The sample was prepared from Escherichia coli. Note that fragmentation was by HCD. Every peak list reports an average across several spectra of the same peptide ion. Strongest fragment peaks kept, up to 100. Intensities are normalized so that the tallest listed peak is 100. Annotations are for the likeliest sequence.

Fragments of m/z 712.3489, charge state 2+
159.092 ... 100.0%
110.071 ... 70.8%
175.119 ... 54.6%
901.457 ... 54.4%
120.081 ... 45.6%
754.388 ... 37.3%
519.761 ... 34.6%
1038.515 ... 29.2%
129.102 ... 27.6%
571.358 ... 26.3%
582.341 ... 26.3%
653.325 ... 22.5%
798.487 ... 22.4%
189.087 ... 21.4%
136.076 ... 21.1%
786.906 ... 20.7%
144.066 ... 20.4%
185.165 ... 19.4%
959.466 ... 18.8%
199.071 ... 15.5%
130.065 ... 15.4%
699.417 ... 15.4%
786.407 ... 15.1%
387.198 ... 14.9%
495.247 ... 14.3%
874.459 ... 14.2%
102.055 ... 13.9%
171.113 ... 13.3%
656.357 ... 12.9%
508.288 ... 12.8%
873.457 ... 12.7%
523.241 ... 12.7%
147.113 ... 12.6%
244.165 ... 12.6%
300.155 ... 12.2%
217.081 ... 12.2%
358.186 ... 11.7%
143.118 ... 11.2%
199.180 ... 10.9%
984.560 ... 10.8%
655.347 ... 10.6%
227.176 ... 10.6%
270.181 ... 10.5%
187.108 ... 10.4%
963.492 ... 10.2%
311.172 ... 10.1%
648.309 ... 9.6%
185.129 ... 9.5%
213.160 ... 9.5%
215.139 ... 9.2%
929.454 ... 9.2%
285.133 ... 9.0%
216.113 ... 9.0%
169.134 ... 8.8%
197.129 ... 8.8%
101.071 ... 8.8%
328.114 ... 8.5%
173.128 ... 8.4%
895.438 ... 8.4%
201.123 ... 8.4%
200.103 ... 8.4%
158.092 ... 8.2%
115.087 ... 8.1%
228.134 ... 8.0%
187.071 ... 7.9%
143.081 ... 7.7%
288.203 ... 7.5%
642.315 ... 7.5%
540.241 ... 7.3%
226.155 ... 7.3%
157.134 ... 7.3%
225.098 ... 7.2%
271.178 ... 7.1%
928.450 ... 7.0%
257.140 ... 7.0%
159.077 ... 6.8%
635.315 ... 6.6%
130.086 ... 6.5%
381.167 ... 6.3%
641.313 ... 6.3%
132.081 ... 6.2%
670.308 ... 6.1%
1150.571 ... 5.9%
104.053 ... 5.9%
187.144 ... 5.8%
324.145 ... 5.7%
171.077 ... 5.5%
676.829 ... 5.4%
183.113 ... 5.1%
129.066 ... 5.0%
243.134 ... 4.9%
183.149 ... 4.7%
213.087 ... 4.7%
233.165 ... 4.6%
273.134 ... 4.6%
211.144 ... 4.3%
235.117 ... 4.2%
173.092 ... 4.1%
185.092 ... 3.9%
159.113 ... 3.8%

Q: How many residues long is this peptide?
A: 12 residues in total.

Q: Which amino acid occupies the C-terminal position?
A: Arginine [R].

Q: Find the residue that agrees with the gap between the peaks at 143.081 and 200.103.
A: Spacing 57.022 -> glycine (G), residue mass 57.021.

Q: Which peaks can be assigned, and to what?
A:
110.071 → immonium H
115.087 → a2
120.081 → immonium F
143.081 → b2
158.092 → y1-NH3
159.092 → immonium W
175.119 → y1
200.103 → b3
271.178 → y2-NH3
288.203 → y2
381.167 → internal-GWH
495.247 → a5
519.761 → y8++
523.241 → b5
582.341 → y4
641.313 → y10++
642.315 → a6
670.308 → b6
676.829 → y11++
754.388 → y6
901.457 → y7
1038.515 → y8

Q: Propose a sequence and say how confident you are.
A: AAGWHFGDFFLR - 99%

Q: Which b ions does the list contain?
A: b2, b3, b5 and b6.

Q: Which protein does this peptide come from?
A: Na(+)/H(+) antiporter NhaB (nhaB, P0AFA7), residues 230 to 241.

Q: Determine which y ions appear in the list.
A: y1, y2, y4, y6, y7, y8, y10 and y11.

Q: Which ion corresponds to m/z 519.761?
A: The ion y8++ accounts for m/z 519.761: the last 8 residues (HFGDFFLR), charge 2+.